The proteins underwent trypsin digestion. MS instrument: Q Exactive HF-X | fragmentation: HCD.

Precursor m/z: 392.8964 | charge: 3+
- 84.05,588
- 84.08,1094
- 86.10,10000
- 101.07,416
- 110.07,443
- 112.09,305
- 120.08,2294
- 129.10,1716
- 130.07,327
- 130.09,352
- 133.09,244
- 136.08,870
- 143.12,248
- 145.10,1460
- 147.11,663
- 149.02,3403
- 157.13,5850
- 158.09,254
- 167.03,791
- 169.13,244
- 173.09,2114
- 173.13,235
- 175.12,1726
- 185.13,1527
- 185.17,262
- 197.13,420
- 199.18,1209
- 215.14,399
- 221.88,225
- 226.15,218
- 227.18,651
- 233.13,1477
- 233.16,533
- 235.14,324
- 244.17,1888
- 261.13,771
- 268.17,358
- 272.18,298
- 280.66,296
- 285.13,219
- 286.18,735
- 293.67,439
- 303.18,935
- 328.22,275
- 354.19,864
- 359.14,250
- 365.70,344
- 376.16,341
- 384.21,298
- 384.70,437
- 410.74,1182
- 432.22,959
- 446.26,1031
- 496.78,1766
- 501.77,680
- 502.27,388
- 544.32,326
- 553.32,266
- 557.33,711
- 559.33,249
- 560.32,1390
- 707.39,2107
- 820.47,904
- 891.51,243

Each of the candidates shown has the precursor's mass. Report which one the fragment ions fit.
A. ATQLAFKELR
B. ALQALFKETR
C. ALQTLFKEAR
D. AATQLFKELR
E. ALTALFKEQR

Candidate E. Count of matched b and y ions: 3 for A, 4 for B, 4 for C, 2 for D and 15 for E.

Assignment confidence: confident, 99%
Peaks accounted for:
ion	m/z
immonium E-18	84.05
immonium K-17	84.08
immonium L/I	86.10
immonium Q	101.07
immonium R-17	112.09
immonium F	120.08
int. TA-28	145.10
a2	157.13
y1-17	158.09
int. TA	173.09
y1	175.12
b2	185.13
int. LT-18	197.13
int. LT	215.14
b3-18	268.17
y4(2+)	280.66
b3	286.18
y2	303.18
y5(2+)	354.19
y6(2+)	410.74
y3	432.22
y7(2+)	446.26
y8(2+)	496.78
y9-18(2+)	544.32
y9(2+)	553.32
y4	560.32
y5	707.39
y6	820.47
y7	891.51